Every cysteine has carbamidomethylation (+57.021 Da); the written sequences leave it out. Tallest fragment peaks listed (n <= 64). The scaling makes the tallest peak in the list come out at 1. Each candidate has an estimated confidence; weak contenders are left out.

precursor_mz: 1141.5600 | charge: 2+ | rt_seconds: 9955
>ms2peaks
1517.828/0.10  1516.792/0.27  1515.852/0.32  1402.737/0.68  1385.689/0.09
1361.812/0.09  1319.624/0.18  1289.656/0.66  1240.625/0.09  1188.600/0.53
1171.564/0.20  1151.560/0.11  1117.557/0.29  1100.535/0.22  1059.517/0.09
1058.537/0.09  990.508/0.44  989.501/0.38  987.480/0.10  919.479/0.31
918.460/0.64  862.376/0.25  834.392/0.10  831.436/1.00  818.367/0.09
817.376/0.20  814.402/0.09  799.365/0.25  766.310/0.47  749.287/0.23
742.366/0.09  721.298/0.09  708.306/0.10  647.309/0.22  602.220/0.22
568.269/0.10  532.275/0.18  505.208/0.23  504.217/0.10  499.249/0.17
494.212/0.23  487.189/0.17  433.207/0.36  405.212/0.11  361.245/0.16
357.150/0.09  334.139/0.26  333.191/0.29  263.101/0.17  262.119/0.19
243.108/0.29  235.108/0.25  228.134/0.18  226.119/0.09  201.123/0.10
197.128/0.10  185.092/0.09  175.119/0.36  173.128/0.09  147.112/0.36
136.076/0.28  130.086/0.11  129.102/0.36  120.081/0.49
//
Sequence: DFNQNFILTAQASPSNTVWK with an M+1 precursor
Estimated confidence: high, 90%
Calculated mass: 2280.1175 Da | Cleavages seen: 12 of 19 | Source protein: NTF2-related export protein 1 (NXT1, Q9UKK6) | Position in protein: 108-127 | Protein's organism: Homo sapiens | Observed mass: 2281.105 Da (M+1 peak) | Order not shown by the fragments: D1-F2, N3-Q4, N5-F6, P14-V18
Fragment assignments:
immonium F	120.081
y1-H2O	129.102
y1-NH3	130.086
y1	147.112
int(TV-CO)	173.128
int(SP)	185.092
int(TV)	201.123
a2	235.108
int(NQ)	243.108
int(FN)	262.119
b2	263.101
y2	333.191
int(NQN)	357.150
b4-H2O	487.189
int(PSNTV)	499.249
int(FNQN)	504.217
b4	505.208
b5-NH3	602.220
b6-NH3	749.287
b6	766.310
y7-NH3	814.402
y7	831.436
b7-NH3	862.376
y8	918.460
y9	989.501
y9 M+1	990.508
y10-NH3	1100.535
y10	1117.557
y11-NH3	1171.564
y11	1188.600
y12	1289.656
y13-NH3	1385.689
y13	1402.737

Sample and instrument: The sample was obtained from Homo sapiens. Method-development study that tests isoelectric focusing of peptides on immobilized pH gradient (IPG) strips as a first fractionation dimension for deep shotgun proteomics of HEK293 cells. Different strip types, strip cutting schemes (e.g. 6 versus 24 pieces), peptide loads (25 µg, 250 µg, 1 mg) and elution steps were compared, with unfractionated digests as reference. Protein cleavage by trypsin. Precursor fragmentation: HCD.